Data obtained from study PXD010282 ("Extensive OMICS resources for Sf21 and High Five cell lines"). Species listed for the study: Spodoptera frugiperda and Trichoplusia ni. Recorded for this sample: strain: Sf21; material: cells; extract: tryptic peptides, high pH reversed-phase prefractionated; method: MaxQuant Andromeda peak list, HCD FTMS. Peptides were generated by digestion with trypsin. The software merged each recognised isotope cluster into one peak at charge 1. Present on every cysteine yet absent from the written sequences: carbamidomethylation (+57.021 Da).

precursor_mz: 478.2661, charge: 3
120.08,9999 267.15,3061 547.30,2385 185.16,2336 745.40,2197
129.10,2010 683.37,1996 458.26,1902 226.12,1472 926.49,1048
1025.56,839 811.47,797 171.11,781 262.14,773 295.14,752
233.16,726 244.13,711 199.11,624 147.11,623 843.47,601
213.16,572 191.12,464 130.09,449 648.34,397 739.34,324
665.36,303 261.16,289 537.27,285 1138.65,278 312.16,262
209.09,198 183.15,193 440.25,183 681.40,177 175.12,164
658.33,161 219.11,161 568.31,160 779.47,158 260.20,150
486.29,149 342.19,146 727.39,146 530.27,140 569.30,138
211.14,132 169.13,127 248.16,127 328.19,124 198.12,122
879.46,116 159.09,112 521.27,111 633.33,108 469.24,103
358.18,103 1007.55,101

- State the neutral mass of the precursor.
  From (m/z − 1.00728) × 3 we get 1431.776 Da.

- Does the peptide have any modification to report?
  None to report.

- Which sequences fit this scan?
  FFIVDKPQPVDK (0.99)

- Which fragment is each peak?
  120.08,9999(immonium F) 267.15,3061(a2) 547.30,2385(unknown) 185.16,2336(IV-CO internal) 745.40,2197(unknown)
129.10,2010(y1-H2O) 683.37,1996(y6) 458.26,1902(y4) 226.12,1472(PQ internal) 926.49,1048(y8)
1025.56,839(y9) 811.47,797(y7) 171.11,781(unknown) 262.14,773(y2) 295.14,752(b2)
233.16,726(FI-CO internal) 244.13,711(y2-H2O) 199.11,624(unknown) 147.11,623(y1) 843.47,601(unknown)
213.16,572(IV internal) 191.12,464(unknown) 130.09,449(y1-NH3) 648.34,397(unknown) 739.34,324(unknown)
665.36,303(y6-H2O) 261.16,289(FI internal) 537.27,285(PQPVD internal) 1138.65,278(y10) 312.16,262(PVD internal)
209.09,198(unknown) 183.15,193(unknown) 440.25,183(y4-H2O) 681.40,177(unknown) 175.12,164(unknown)
658.33,161(unknown) 219.11,161(unknown) 568.31,160(y5-H2O) 779.47,158(unknown) 260.20,150(unknown)
486.29,149(unknown) 342.19,146(y6 2+) 727.39,146(unknown) 530.27,140(unknown) 569.30,138(y5-NH3)
211.14,132(unknown) 169.13,127(unknown) 248.16,127(unknown) 328.19,124(IVD internal) 198.12,122(PQ-CO internal)
879.46,116(unknown) 159.09,112(unknown) 521.27,111(unknown) 633.33,108(unknown) 469.24,103(DKPQ internal)
358.18,103(unknown) 1007.55,101(y9-H2O)

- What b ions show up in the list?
  b2.

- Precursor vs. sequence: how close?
  The expected m/z is 478.2660, making the error +0.2 ppm.